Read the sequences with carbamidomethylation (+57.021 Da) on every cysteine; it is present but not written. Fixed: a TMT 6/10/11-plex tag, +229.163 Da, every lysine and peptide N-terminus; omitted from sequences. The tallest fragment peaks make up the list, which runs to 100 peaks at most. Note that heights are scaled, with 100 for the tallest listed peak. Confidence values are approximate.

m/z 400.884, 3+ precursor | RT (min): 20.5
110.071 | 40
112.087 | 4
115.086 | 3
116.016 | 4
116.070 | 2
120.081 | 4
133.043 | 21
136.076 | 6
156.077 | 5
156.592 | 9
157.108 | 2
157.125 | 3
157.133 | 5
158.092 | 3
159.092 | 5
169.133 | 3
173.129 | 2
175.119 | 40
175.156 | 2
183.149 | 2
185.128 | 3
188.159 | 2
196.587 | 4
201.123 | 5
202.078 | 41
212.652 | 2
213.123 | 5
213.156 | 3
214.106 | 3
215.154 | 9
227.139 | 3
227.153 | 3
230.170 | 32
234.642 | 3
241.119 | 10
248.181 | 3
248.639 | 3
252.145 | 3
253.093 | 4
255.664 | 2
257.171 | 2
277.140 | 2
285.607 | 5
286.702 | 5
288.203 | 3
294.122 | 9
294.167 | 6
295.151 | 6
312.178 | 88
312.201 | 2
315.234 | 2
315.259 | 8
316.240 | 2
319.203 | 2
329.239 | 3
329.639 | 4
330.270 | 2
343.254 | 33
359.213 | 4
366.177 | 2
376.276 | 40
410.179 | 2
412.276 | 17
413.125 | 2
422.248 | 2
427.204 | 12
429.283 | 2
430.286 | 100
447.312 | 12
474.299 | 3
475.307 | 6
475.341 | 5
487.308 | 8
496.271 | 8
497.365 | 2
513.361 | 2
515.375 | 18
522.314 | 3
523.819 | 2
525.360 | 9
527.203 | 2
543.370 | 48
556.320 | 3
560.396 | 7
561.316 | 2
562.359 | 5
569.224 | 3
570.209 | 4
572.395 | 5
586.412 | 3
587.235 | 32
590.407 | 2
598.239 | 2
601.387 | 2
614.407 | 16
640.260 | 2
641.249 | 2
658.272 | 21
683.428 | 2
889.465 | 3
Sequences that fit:
1) LSLACDHR (confident, 99%)
Calculated mass: 1199.6284 Da; Bonds covered: 7 of 7; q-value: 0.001
Ion assignments:
m/z 175.119: y1+
m/z 312.178: y2+
m/z 156.592: y2++
m/z 427.204: y3+
m/z 214.106: y3++
m/z 587.235: y4+
m/z 294.122: y4++
m/z 658.272: y5+
m/z 329.639: y5++
m/z 343.254: b1+
m/z 430.286: b2+
m/z 543.370: b3+
m/z 614.407: b4+
m/z 889.465: b6+
m/z 157.108: y1-H2O+
m/z 158.092: y1-NH3+
m/z 294.167: y2-H2O+
m/z 295.151: y2-NH3+
m/z 410.179: y3-NH3+
m/z 569.224: y4-H2O+
m/z 570.209: y4-NH3+
m/z 285.607: y4-NH3++
m/z 640.260: y5-H2O+
m/z 641.249: y5-NH3+
m/z 412.276: b2-H2O+
m/z 525.360: b3-H2O+
m/z 315.259: a1+
m/z 515.375: a3+
m/z 586.412: a4+
m/z 157.133: int. LA-CO
m/z 173.129: int. SL-CO
m/z 185.128: int. LA
m/z 201.123: int. SL
m/z 253.093: int. DH
m/z 413.125: int. CDH
m/z 110.071: imm(H)
m/z 112.087: imm(R-NH3)
m/z 133.043: imm(C(cam))
m/z 230.170: cleaved tag

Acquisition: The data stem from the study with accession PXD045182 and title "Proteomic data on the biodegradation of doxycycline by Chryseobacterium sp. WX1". Species of origin: Chryseobacterium sp. P567. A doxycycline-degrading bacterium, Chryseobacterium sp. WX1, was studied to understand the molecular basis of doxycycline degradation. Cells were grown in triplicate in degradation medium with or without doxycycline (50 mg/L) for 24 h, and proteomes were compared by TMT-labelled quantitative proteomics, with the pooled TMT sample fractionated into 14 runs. Sample conditions: strain: WX1; material: cells; time: 24 h; medium: doxycycline degradation medium. Digestion protease: trypsin. Fragmentation by HCD; spectra measured on Orbitrap Exploris 480.